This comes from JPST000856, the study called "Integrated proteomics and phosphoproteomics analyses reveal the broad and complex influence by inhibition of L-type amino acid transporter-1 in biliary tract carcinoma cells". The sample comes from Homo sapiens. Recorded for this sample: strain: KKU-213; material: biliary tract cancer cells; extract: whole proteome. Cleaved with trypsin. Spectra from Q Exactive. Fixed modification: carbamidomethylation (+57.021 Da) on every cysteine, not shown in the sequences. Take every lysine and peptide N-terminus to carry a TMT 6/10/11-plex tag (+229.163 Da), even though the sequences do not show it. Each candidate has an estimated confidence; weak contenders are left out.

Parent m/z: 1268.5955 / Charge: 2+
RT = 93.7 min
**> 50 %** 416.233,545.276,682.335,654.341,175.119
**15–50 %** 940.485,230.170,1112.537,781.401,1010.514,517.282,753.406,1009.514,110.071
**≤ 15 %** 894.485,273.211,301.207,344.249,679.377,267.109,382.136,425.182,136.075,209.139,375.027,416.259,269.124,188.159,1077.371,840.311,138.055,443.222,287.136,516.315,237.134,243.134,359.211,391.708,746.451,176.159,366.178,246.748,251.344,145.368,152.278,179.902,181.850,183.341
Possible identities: {"ADEHVIDQGDDGDNFYVIER": 0.99}
PTMs: only the fixed ones
Formula: C106[13C]4H163N28[15N]O40
Error: +1.9 ppm
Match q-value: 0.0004
From protein: cAMP-dependent protein kinase type II-alpha regulatory subunit (PRKAR2A, P13861)
Organism: Homo sapiens
Precursor neutral mass: 2535.176 Da
Residues whose order the peaks leave open: Q8-D11, G12-D13, N14-F15, V17-E19
Annotated peaks: [(416.233, "b2"), (545.276, "b3"), (682.335, "b4"), (654.341, "a4"), (175.119, "y1"), (940.485, "y7"), (230.170, "intact tag"), (1112.537, "y9"), (781.401, "b5"), (1010.514, "b7 iso1"), (517.282, "a3"), (753.406, "a5"), (1009.514, "b7"), (110.071, "Imm-H"), (894.485, "b6"), (273.211, "a1"), (301.207, "b1"), (679.377, "y5"), (267.109, "internal EH"), (382.136, "internal DEH"), (425.182, "internal NFY"), (136.075, "Imm-Y"), (209.139, "internal HV-CO"), (287.136, "y2-NH3"), (516.315, "y4"), (237.134, "internal HV"), (243.134, "internal IE"), (366.178, "internal EHV")]